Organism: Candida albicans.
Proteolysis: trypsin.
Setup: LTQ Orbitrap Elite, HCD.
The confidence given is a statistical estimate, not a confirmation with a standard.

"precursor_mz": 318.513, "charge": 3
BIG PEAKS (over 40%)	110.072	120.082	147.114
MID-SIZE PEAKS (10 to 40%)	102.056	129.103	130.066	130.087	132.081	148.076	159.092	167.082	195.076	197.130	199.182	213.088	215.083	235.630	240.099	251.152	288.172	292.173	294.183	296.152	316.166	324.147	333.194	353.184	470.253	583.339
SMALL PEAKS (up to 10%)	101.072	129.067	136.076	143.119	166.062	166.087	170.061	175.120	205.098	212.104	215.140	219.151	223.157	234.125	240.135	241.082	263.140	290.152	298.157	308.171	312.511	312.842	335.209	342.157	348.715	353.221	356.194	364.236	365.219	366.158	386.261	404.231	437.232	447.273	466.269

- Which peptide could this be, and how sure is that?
  QELIHWK
Confidence in the match: confident

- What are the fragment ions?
  147.114: y1; 333.194: y2; 470.253: y3; 235.630: y3++; 583.339: y4; 292.173: y4++; 348.715: y5++; 129.103: y1-H2O; 130.087: y1-NH3; 316.166: y2-NH3; 404.231: y6-H2O++; 240.099: b2-H2O; 241.082: b2-NH3; 353.184: b3-H2O; 466.269: b4-H2O; 101.072: a1; 312.511: prec-H2O+++; 223.157: internal IH-CO; 251.152: internal IH; 296.152: internal HW-CO; 324.147: internal HW; 364.236: internal LIH; 437.232: internal IHW; 102.056: E immonium; 110.072: H immonium; 159.092: W immonium; 312.842: prec-H2O+++ M+1

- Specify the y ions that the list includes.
  y1, y2, y3, y4 and y5.

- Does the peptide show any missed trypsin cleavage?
  No, none.